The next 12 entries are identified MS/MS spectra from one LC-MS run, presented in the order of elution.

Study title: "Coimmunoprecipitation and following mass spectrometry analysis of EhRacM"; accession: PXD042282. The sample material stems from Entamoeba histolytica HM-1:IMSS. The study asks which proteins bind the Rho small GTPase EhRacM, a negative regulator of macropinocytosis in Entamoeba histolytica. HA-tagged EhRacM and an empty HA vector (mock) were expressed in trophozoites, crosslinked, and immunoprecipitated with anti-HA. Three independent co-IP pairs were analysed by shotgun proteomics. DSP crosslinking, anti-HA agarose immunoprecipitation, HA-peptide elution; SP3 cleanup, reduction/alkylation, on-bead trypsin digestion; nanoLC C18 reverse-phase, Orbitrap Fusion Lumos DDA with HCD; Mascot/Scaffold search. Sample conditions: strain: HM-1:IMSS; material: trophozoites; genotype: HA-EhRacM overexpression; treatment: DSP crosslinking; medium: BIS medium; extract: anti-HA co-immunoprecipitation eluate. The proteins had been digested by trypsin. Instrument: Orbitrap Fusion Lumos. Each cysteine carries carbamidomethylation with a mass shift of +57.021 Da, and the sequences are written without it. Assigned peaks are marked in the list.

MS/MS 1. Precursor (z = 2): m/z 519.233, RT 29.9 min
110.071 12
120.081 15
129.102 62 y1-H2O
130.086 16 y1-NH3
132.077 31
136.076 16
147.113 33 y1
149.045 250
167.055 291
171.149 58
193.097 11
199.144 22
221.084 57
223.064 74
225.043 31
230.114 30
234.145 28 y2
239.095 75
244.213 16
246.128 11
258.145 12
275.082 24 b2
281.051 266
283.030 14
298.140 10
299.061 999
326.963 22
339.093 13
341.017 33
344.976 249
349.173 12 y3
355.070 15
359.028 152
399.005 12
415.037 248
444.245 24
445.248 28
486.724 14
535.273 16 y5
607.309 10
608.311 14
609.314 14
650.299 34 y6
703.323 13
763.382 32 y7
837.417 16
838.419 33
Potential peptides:
1) NCLDSVDSK, probability 0.90
Chemical formula: C40H68N12O18S
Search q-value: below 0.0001

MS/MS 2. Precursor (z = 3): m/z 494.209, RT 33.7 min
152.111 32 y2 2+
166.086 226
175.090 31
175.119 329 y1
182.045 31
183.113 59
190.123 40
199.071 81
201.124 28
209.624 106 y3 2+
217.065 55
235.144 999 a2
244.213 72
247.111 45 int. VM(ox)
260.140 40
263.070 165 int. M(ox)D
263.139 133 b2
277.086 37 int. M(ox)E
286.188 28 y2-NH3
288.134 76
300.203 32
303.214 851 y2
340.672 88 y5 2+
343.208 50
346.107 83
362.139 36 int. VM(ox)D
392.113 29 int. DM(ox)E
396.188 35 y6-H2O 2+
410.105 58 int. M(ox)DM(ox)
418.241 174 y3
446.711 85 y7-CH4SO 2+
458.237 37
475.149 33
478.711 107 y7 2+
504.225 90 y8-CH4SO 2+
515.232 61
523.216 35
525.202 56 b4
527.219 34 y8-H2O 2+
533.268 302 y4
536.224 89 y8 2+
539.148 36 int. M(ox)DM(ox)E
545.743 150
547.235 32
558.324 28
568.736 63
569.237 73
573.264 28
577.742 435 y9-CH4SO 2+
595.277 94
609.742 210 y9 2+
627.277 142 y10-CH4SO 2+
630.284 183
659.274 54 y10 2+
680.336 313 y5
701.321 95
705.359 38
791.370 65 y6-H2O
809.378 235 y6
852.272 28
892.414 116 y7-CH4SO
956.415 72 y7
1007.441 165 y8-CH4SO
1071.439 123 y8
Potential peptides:
1) YVM(ox)DM(ox)EFDDKR, probability 0.99
Chemical formula: C62H93N15O23S2
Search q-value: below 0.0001

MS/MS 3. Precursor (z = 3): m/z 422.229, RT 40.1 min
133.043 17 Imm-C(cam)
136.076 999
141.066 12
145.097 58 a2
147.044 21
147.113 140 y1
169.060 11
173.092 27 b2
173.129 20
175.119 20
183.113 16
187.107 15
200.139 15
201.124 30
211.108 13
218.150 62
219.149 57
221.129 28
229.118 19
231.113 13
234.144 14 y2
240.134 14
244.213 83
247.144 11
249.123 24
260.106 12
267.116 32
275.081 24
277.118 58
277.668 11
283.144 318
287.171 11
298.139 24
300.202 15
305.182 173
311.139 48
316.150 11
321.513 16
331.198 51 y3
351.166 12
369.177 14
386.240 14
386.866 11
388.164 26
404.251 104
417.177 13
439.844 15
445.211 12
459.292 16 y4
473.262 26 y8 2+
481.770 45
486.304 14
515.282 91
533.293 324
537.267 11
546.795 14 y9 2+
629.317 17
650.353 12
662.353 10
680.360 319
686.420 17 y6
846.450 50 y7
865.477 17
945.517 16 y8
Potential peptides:
1) ATFVCNLKPSK, probability 0.90
Chemical formula: C56H93N15O16S
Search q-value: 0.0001
Likely also present: YFEVSAK (2+, m/z 422.22): y2 218.150, y3 305.182, b2 311.139, y4 404.251, y5 533.293, y6 680.360

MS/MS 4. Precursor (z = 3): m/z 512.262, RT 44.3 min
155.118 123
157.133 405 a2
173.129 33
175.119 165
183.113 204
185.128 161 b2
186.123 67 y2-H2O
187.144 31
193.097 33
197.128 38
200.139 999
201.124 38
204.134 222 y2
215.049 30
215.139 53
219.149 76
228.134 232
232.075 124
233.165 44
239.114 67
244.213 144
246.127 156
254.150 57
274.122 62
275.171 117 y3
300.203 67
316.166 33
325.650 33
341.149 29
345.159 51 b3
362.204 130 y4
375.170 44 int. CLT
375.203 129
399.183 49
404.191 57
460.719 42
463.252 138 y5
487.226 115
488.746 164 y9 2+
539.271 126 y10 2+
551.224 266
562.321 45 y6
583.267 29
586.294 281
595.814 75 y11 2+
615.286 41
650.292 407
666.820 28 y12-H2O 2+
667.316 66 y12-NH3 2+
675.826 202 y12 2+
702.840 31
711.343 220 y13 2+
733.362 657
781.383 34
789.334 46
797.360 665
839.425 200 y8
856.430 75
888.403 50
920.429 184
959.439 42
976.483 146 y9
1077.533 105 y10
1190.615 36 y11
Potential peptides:
1) LACLTHYNVTSAGK, probability 0.99
Chemical formula: C66H107N19O21S
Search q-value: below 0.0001

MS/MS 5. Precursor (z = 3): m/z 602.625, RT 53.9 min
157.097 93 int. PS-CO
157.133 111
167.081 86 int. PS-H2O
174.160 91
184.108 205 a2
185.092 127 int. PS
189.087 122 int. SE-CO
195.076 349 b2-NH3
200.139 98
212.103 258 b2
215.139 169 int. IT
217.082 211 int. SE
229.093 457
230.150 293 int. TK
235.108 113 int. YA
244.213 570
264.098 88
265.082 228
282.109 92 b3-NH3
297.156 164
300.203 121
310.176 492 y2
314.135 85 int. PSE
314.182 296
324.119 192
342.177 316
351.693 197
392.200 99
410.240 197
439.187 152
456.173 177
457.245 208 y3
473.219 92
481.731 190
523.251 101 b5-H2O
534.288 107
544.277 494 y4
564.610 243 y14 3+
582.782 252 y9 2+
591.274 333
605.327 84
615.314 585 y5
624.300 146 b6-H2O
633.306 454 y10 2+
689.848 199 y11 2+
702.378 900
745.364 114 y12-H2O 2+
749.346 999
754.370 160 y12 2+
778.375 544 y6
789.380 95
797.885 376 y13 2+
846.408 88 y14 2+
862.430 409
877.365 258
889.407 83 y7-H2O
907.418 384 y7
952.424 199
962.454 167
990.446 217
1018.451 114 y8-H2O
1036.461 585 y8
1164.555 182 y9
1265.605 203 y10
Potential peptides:
1) NPSEITKEEYASFYK, probability 0.99
Chemical formula: C82H120N18O28
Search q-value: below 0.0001

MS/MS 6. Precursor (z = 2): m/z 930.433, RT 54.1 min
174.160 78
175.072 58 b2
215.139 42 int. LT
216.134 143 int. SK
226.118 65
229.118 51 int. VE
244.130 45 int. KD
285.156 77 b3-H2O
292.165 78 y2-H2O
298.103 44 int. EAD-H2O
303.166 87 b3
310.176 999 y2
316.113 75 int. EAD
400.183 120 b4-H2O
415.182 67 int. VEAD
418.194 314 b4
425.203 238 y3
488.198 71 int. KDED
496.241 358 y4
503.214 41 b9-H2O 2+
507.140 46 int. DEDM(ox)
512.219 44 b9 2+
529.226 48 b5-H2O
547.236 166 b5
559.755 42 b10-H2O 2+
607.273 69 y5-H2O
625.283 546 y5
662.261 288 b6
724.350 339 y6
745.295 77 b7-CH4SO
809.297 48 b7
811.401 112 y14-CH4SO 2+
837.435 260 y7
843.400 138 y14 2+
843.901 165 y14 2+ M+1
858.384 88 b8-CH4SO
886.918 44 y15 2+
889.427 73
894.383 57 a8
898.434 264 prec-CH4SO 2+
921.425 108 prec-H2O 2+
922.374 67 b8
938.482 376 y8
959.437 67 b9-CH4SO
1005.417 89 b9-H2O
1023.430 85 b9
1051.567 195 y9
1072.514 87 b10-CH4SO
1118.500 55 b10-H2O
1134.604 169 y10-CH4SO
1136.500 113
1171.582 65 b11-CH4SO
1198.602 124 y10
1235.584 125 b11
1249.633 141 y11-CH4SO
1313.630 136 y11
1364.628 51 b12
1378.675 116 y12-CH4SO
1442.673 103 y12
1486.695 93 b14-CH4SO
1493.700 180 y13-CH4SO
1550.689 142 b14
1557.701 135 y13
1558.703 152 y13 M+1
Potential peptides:
1) SSKDEDM(ox)LTLVEADYK, probability 0.99
Chemical formula: C78H126N18O32S
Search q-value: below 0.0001

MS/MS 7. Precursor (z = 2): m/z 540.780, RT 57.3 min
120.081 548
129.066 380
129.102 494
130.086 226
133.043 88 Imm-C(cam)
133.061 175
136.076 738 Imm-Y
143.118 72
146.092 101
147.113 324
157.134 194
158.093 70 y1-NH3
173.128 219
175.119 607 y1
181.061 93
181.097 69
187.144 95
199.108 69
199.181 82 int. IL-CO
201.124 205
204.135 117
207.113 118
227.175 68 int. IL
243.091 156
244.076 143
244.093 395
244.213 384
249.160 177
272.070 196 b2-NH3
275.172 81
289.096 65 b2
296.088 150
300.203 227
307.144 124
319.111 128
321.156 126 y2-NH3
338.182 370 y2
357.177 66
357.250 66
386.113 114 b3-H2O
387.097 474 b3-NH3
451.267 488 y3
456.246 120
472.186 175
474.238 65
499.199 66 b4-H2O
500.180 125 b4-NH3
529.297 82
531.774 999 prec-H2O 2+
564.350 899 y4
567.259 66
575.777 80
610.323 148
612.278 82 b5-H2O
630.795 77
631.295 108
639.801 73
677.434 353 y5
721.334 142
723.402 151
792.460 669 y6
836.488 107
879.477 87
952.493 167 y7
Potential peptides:
1) QCDILLYR, probability 0.99
Chemical formula: C47H77N13O14S
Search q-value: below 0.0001

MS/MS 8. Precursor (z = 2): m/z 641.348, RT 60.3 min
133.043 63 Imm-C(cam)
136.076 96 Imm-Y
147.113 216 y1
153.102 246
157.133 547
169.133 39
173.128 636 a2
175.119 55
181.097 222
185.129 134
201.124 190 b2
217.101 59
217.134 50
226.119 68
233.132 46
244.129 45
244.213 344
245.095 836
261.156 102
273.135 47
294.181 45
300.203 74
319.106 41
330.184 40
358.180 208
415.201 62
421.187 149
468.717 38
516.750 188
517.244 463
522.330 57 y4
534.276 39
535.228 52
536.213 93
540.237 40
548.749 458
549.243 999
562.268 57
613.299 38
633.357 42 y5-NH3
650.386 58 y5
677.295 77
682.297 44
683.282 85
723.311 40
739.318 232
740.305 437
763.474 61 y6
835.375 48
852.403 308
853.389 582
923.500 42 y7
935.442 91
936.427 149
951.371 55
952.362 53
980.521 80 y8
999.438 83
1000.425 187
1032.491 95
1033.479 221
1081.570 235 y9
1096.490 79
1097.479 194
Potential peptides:
1) TVTGCIQYLVK, probability 0.99
Chemical formula: C57H96N14O17S
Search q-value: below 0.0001
Likely also present: ALPM(ox)LGFNCNK (2+, m/z 640.81): b2 185.129, y2 261.156, y3 421.187, y4 535.228, y5 682.297, y6 739.318, y7 852.403, y8 999.438, y9 1096.490

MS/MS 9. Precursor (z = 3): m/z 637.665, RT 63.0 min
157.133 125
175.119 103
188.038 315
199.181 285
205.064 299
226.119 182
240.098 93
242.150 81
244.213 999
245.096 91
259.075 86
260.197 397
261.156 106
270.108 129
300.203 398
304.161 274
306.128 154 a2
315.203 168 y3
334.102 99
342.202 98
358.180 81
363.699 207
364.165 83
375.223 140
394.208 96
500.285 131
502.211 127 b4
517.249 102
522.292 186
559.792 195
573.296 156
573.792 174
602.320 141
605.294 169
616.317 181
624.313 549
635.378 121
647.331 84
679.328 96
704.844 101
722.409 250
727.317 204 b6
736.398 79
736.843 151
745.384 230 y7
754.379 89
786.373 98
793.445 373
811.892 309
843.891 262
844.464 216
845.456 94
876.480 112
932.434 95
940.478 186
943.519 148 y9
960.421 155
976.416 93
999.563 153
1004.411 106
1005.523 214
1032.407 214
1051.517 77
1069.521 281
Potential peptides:
1) M(ox)WPAPQIQVVSQNTPAK, probability 0.90
Chemical formula: C85H135N23O25S
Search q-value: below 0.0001
Likely also present: GM(ox)EM(ox)ASLFDLK (2+, m/z 637.29): b2 205.064, y2 260.197, y3 375.223, y4 522.292, y5 635.378, y6 722.409, y7 793.445, y8 940.478, y9 1069.521

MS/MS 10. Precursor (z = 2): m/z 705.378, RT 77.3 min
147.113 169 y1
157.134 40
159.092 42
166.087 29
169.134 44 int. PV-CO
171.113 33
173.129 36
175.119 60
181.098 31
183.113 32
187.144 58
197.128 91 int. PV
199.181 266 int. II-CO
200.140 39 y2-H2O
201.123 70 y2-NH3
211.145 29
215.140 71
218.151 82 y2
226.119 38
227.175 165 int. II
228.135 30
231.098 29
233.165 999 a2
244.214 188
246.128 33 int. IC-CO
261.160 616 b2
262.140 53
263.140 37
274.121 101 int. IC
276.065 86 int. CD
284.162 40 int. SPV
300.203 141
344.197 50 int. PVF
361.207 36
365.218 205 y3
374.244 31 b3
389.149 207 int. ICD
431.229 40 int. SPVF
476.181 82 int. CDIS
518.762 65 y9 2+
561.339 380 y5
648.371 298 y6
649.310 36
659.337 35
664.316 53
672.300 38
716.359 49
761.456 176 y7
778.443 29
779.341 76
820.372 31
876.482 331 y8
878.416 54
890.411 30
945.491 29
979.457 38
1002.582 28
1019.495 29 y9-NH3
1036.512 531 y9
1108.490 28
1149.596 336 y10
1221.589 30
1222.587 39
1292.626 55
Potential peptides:
1) FIICDISPVFAK, probability 0.99
Chemical formula: C67H104N14O17S
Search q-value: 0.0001

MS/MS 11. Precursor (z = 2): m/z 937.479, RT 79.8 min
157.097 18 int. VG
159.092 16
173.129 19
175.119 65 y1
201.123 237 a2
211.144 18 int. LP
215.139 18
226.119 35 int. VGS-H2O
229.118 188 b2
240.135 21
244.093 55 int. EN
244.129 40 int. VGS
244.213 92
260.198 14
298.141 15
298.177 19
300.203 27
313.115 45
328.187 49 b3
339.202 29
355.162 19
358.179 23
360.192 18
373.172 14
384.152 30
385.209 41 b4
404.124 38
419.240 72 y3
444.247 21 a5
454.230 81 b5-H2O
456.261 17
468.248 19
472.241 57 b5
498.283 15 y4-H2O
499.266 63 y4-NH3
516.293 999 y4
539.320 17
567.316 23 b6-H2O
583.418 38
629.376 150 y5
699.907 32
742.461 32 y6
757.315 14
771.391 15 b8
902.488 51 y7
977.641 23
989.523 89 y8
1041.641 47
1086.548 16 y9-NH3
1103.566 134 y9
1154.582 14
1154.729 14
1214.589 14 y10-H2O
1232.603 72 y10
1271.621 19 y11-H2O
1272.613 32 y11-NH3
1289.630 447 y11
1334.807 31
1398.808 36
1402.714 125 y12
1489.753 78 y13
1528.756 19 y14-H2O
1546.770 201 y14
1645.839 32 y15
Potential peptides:
1) DIVGSLGENSCILPPFR, probability 0.99
Chemical formula: C82H132N22O26S
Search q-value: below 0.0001

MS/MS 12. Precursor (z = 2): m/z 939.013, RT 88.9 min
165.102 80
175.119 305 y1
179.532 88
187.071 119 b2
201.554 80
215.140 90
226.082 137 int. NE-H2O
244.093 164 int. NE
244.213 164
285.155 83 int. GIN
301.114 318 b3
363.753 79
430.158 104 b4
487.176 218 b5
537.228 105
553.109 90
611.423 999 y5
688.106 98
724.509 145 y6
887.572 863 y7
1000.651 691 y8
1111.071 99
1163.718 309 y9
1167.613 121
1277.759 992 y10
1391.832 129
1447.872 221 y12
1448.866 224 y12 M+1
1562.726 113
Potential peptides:
1) DANEGINYIYIPIILR, probability 0.99
Chemical formula: C87H137N21O25
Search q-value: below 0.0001